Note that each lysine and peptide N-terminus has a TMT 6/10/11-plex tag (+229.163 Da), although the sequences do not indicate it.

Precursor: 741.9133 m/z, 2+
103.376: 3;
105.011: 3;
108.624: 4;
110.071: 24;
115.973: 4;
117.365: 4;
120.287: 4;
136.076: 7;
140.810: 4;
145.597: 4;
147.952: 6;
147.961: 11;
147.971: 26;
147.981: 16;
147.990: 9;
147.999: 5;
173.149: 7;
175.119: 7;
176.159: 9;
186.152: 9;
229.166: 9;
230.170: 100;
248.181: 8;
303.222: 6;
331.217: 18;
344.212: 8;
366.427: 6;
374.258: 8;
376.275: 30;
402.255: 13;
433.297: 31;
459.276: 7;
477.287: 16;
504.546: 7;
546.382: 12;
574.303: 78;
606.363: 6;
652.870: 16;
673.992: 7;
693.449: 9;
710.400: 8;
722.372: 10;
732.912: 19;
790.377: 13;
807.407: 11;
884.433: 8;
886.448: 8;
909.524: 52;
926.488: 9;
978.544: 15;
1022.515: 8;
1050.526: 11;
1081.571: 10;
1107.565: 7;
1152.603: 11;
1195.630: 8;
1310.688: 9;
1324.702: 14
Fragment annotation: 376.275 = y1 +K, 433.297 = y2 +G, 546.382 = y3 +L, 693.449 = y4 +F, 909.524 = y6 +SE, 1081.571 = y8 +GN(deam), 1152.603 = y9 +A, 331.217 = b1 +T, 402.255 = b2 +A, 459.276 = b3 +G, 574.303 = b4 +N(deam), 790.377 = b6 +SE, 1050.526 = b8 +FL, 303.222 = a1, 374.258 = a2, 732.912 = prec-H2O^2, 230.170 = intact tag
Proposed sequence: TAGN(deam)SEFLGK
Reliability: 0.99
Modifications: deamidation on N4
Molecular formula: C60[13C]8H109N13[15N]2O21
Matched intensity: 54%
Bond coverage: 8 of 9
Precursor neutral mass: 1481.812 Da
Stretches of unproven order: S5-E6

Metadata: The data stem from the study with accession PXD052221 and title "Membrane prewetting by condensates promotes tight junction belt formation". Origin (species): Canis lupus familiaris. Sample details: strain: MDCK-II. Digestion protease: trypsin. Which instrument? Orbitrap Fusion Lumos.